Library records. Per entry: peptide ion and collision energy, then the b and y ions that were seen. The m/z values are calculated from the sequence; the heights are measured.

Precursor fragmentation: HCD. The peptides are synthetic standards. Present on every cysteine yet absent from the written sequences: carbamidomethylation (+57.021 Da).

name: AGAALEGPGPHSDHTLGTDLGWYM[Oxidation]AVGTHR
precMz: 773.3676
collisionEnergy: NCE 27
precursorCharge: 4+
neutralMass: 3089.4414
m_z: [129.066, 136.074, 175.119, 200.103, 271.140, 285.161, 312.178, 320.680, 384.224, 394.198, 413.226, 470.247, 475.729, 513.267, 568.769, 569.315, 597.280, 640.353, 644.312, 649.300, 653.822, 699.823, 711.335, 714.340, 724.362, 756.365, 757.352, 761.859, 784.876, 787.388, 789.703, 790.370, 808.710, 817.706, 835.400, 841.061, 841.385, 846.912, 860.068, 892.914, 893.415, 903.082, 940.777, 949.456, 950.451, 964.456, 965.965, 977.966, 988.135, 1071.006, 1136.531, 1152.538, 1193.552, 1306.636]
intensity: [12, 27, 12, 63, 65, 4, 10, 2, 31, 14, 10, 69, 31, 22, 16, 27, 10, 49, 4, 8, 10, 6, 4, 6, 14, 16, 12, 2, 2, 47, 6, 14, 4, 4, 10, 43, 73, 10, 100, 12, 8, 76, 49, 10, 37, 16, 4, 35, 2, 25, 12, 8, 18, 6]
ann: ["b(2)", "imm Y", "y(1)", "b(3)", "b(4)", "y(5)^2", "y(2)", "y(6)^2", "b(5)", "y(7)^2", "y(3)", "y(4)", "y(8)^2", "b(6)", "y(9)^2", "y(5)", "y(10)^2", "y(6)", "y(17)^3", "b(14)^2", "y(11)^2", "b(15)^2", "y(12)^2", "b(22)^3", "b(9)", "b(16)^2", "y(20)^3", "y(13)^2", "b(17)^2", "y(7)", "y(21)^3", "y(14)^2", "y(22)^3", "b(24)^3", "b(18)^2", "y(23)^3", "b(25)^3", "y(15)^2", "y(24)^3", "b(19)^2", "b(27)^3", "y(25)^3", "y(26)^3", "b(20)^2", "y(8)", "y(27)^3", "y(17)^2", "b(21)^2", "y(28)^3", "b(22)^2", "y(9)", "b(23)^2", "y(10)", "y(11)"]

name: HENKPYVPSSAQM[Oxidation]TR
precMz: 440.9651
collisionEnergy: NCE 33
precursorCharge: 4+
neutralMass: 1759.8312
m_z: [175.119, 212.105, 267.109, 276.134, 276.167, 303.653, 311.652, 381.152, 385.185, 423.202, 434.719, 447.211, 483.246, 509.247, 526.762, 551.261, 570.278, 578.277, 605.796, 606.299, 622.298, 709.330, 769.363, 796.362, 868.431, 893.415]
intensity: [28, 4, 19, 6, 44, 2, 4, 8, 17, 77, 100, 2, 9, 14, 14, 71, 16, 1, 6, 7, 12, 4, 5, 1, 28, 1]
ann: ["y(1)", "y(3)^2", "b(2)", "y(4)^2", "y(2)", "b(5)^2", "y(5)^2", "b(3)", "b(6)^2", "y(3)", "b(7)^2", "y(8)^2", "b(8)^2", "b(4)", "b(9)^2", "y(4)", "b(10)^2", "y(10)^2", "b(11)^2", "b(5)", "y(5)", "y(6)", "b(6)", "y(7)", "b(7)", "y(8)"]

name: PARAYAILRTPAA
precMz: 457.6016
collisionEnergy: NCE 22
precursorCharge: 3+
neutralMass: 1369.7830
m_z: [161.092, 258.145, 280.153, 314.692, 315.672, 371.235, 372.214, 428.756, 506.806, 515.294, 557.330, 559.299, 605.856, 628.378, 630.336, 637.372, 641.375, 741.462, 743.420]
intensity: [6, 3, 5, 5, 17, 11, 21, 3, 8, 15, 41, 3, 3, 43, 36, 8, 100, 9, 11]
ann: ["y(2)", "y(3)", "b(5)^2", "y(6)^2", "b(6)^2", "y(7)^2", "b(7)^2", "b(8)^2", "b(9)^2", "y(5)", "b(10)^2", "b(5)", "b(11)^2", "y(6)", "b(6)", "y(12)^2", "b(12)^2", "y(7)", "b(7)"]